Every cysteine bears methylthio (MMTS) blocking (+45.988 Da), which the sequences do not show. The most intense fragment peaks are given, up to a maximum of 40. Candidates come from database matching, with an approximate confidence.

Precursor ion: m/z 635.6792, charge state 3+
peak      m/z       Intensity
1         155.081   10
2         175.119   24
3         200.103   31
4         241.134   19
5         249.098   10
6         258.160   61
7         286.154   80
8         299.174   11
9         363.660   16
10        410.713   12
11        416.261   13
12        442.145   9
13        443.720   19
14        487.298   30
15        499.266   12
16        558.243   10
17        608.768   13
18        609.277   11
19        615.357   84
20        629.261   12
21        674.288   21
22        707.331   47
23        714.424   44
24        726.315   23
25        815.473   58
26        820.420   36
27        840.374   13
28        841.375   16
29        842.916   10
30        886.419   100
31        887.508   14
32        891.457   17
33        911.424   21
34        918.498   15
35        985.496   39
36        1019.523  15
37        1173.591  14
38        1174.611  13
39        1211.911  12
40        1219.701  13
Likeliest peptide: KYSAQEIAQATVQALQR
Confidence: 99%
Modified residues: none
Precursor error: +2.2 ppm
Source protein: Fructose-bisphosphate aldolase (LOC103518844, A0A1S3DJC1)
Residues: 214-230
Species: Diaphorina citri
Observed mass: 1904.016 Da
Residues whose order the peaks leave open: K1-E6, L15-Q16
Ions assigned:
y_1: 175.119
AQ internal: 200.103
y_2-NH3: 286.154
b_7²⁺: 410.713
y_3: 416.261
y_4: 487.298
y_5: 615.357
b_6: 707.331
y_6: 714.424
y_7: 815.473
b_7: 820.420
b_8: 891.457
b_9: 1019.523
b_11-H2O: 1173.591

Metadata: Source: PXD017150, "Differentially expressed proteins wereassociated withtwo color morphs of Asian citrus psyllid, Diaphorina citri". Sample species: Diaphorina citri. Proteins were subjected to digestion with trypsin. Instrument: Q Exactive.